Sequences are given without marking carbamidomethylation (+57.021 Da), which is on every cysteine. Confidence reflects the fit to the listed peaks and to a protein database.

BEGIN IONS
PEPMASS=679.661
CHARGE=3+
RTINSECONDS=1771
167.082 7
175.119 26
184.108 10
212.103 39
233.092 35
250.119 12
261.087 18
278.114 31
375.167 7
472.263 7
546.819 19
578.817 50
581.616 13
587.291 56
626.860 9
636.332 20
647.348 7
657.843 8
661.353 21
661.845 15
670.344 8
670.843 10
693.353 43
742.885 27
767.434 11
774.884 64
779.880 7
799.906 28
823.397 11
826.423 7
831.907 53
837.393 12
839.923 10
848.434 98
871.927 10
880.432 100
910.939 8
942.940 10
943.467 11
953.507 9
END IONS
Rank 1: YNPNYNDGRPM[Oxidation]AGVSPLR
Reliability: 0.90
Modifications: oxidation on M11; Elemental formula: C87H133N27O28S; Monoisotopic mass: 2035.9534 Da; Share of listed intensity explained: 79%; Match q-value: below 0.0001
Ion assignments:
mz,ion
175.12,y_1
184.11,internal-NP-CO
212.10,internal-NP
250.12,a_2
261.09,b_2-NH3
278.11,b_2
375.17,b_3
546.82,y_11-CH4SO^2
578.82,y_11^2
587.29,y_16^3
636.33,y_12^2
661.35,y_13-CH4SO^2
693.35,y_13^2
742.89,y_14-CH4SO^2
774.88,y_14^2
799.91,y_15-CH4SO^2
823.40,y_15-NH3^2
831.91,y_15^2
848.43,y_16-CH4SO^2
871.93,y_16-NH3^2
880.43,y_16^2

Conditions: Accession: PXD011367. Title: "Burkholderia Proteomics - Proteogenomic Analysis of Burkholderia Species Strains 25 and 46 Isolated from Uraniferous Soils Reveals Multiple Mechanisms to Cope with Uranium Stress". In terms of species, the sample is from Burkholderia sp. H5.7(2011). Sample details: strain: SRS-46; genome: SAMN08567954; material: cells; treatment: untreated (no uranium); dose: 0 µM uranium; time: 1 day; medium: 4 M medium with 0.04% yeast extract. The digesting enzyme was trypsin. Tandem mass spectra were obtained on Q Exactive.